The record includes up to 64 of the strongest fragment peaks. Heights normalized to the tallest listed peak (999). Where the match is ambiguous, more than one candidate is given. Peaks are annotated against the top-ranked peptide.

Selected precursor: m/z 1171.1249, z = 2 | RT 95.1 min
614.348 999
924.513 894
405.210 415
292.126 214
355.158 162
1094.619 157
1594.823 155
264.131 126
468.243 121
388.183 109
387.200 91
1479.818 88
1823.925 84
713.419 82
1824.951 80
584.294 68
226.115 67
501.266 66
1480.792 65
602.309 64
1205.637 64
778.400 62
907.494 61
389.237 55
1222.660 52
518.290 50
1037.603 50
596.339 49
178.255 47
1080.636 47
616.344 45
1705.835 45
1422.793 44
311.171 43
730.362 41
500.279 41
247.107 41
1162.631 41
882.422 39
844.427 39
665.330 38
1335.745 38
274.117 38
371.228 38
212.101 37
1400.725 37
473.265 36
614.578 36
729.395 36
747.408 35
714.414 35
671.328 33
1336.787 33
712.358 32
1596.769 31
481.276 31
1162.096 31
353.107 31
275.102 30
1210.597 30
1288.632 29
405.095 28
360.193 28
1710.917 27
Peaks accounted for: 389.237 [y3]; 614.348 [y5]; 713.419 [y6]; 924.513 [y8]; 1037.603 [y9]; 1094.619 [y10]; 1222.660 [y11]; 1335.745 [y12]; 1422.793 [y13]; 1479.818 [y14]; 1594.823 [y15]; 1823.925 [y17]; 292.126 [b2]; 405.210 [b3]; 518.290 [b4]; 747.408 [b6]; 1824.951 [b17]; 371.228 [y3-H2O]; 596.339 [y5-H2O]; 907.494 [y8-NH3]; 1205.637 [y11-NH3]; 274.117 [b2-H2O]; 275.102 [b2-NH3]; 387.200 [b3-H2O]; 388.183 [b3-NH3]; 500.279 [b4-H2O]; 501.266 [b4-NH3]; 602.309 [b5-NH3]; 729.395 [b6-H2O]; 844.427 [b7-H2O]; 1400.725 [b13-NH3]; 264.131 [a2]; 1162.096 [precursor-H2O²⁺]; 1162.631 [precursor-NH3²⁺]; 212.101 [internal-PN]; 311.171 [internal-PNV]; 355.158 [internal-PQE]; 468.243 [internal-PQEL]
Rank 1: QYLITQN[Deamidated]GSIQGLPNVPQELK (0.95)
PTMs: deamidation on N7; Elemental formula: C104H169N27O34; Precursor mass error: +1.2 ppm; Intensity explained: 82%; Bond coverage: 15 of 20; Neutral mass: 2340.235 Da; Order not shown by the fragments: Q1-Y2, T5-Q6, P14-N15, E19-K21

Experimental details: Sample details: organism: Saccharomyces cerevisiae. The digestion used trypsin. Tandem mass spectra were obtained by HCD.